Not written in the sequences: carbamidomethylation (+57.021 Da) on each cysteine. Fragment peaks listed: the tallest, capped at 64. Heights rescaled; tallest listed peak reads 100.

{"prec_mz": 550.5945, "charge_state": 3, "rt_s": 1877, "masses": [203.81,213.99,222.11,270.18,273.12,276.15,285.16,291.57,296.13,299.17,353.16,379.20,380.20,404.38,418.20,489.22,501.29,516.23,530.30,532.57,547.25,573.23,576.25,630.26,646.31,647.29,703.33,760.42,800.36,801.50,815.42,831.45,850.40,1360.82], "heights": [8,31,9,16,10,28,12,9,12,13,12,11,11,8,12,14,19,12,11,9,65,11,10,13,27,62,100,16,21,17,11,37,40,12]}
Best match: ASHGYGGK(+42.01)FGVEQDR
ID confidence: secure
Modified residues: acetylation on K8
Chemical formula: C71H104N22O24
Calculated monoisotopic mass: 1648.7594 Da
Error: +1.4 ppm
Species: Homo sapiens
Neutral mass: 1648.762 Da
Residues whose order the peaks leave open: A1-H3, Q13-R15
Assignments:
m/z 273.12: y2-NH3
m/z 285.16: internal GGK(+42.01)
m/z 296.13: b3
m/z 353.16: b4
m/z 418.20: y3
m/z 516.23: b5
m/z 547.25: y4
m/z 573.23: b6
m/z 630.26: b7
m/z 646.31: y5
m/z 703.33: y6
m/z 800.36: b8
m/z 850.40: y7

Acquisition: The sample was prepared from Homo sapiens. Sample conditions: strain: HepG2; material: cells; health: hepatoblastoma; genotype: wild type; extract: lysine acetylation peptide enrichment (pan anti-Kac). The proteins had been digested by trypsin. Instrument: Q Exactive HF (fragmentation by HCD).